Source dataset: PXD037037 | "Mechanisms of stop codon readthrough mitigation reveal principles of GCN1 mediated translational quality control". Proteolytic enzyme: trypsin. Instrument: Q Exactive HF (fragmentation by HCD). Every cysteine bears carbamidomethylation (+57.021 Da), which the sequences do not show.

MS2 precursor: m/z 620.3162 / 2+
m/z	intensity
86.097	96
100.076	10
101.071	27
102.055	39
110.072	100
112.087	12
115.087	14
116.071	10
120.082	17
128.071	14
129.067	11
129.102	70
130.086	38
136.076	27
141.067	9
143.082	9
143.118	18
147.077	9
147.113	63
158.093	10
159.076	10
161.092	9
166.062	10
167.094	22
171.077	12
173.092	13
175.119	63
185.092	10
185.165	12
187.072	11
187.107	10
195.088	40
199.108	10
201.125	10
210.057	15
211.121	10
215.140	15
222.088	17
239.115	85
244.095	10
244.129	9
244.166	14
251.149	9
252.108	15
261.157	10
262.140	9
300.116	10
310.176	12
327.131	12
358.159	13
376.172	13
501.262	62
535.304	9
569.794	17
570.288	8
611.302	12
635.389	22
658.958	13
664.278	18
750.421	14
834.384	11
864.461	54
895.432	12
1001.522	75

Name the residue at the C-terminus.
Residue: arginine (R).

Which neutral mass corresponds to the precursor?
The m/z less the proton mass (1.00728), all multiplied by 2, is 1238.618 Da.

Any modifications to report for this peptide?
None.

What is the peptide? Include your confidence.
THHNDTFLVR (99%)

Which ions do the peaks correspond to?
175.119 -> y1+, 635.389 -> y5+, 750.421 -> y6+, 864.461 -> y7+, 1001.522 -> y8+, 501.262 -> y8++, 569.794 -> y9++, 239.115 -> b2+, 376.172 -> b3+, 158.093 -> y1-NH3+, 358.159 -> b3-H2O+, 211.121 -> a2+, 252.108 -> int. HN, 86.097 -> imm L/I, 110.072 -> imm H, 112.087 -> imm R-NH3, 120.082 -> imm F

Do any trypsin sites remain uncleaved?
No, none.

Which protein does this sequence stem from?
Probable GMP synthase [glutamine-hydrolyzing] (gmps-1, Q09580, Caenorhabditis elegans), residues 416 to 425.

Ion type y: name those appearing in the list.
y1, y5, y6, y7, y8 and y9.

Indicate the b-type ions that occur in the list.
b2 and b3.